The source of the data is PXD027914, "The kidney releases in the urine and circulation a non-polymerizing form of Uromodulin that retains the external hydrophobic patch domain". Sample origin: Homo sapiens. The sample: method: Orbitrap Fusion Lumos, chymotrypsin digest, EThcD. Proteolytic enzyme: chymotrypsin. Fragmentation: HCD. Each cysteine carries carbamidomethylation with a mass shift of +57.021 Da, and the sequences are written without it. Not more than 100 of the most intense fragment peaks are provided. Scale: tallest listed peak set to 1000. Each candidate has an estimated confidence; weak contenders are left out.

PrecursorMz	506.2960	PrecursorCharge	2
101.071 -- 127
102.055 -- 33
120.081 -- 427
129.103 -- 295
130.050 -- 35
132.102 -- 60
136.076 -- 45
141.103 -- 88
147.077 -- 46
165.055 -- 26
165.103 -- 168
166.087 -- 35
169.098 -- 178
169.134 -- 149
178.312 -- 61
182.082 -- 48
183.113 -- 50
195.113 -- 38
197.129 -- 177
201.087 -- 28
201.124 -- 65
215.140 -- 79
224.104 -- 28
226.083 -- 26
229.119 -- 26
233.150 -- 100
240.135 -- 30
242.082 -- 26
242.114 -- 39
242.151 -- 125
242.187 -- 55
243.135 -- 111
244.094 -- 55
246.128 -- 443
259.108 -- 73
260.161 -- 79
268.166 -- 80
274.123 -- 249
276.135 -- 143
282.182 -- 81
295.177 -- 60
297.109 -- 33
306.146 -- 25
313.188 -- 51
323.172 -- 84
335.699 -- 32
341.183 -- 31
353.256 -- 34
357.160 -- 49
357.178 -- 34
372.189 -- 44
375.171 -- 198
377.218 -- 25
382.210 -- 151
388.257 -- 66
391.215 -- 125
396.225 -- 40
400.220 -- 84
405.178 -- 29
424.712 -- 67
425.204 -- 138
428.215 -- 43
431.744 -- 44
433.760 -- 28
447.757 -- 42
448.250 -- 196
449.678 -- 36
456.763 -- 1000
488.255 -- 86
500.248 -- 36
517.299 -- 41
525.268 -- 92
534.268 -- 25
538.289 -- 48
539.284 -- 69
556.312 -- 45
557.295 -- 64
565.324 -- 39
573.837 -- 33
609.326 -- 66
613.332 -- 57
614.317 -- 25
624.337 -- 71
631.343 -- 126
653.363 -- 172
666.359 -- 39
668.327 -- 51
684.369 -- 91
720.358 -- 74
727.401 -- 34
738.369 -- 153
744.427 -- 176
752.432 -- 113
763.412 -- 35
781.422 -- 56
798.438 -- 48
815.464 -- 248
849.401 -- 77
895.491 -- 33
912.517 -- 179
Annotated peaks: imm(Q) = 101.071, imm(E) = 102.055, y1 = 132.102, a2 = 169.134, b2 = 197.129, y2-H2O = 242.151, y2-NH3 = 243.135, y2 = 260.161, b3 = 268.166, internal PAL = 282.182, internal LNE = 357.178, internal NEK = 372.189, y3 = 388.257, internal PALN = 396.225, internal ALNE = 428.215, b8-H2O^2+ = 431.744, y8-H2O^2+ = 447.757, y8-NH3^2+ = 448.250, y8^2+ = 456.763, internal NEKQ = 500.248, y4 = 517.299, internal PALNE = 525.268, y5-H2O = 613.332, y5-NH3 = 614.317, b6 = 624.337, y5 = 631.343, internal PALNEK = 653.363, y6-NH3 = 727.401, y6 = 744.427, b7 = 752.432, y7-NH3 = 798.438, y7 = 815.464, y8-NH3 = 895.491, y8 = 912.517
Top hit: VPALNEKQL 99%
Mods: none; Chemical formula: C45H78N12O14; Precursor error: +1.4 ppm; Cleavages seen: 8 of 8; Protein match: Carboxypeptidase N subunit 2 (CPN2, P22792); Protein positions: 435-443; Species: Homo sapiens; Precursor neutral mass: 1010.577 Da; Residues the ladder does not order: none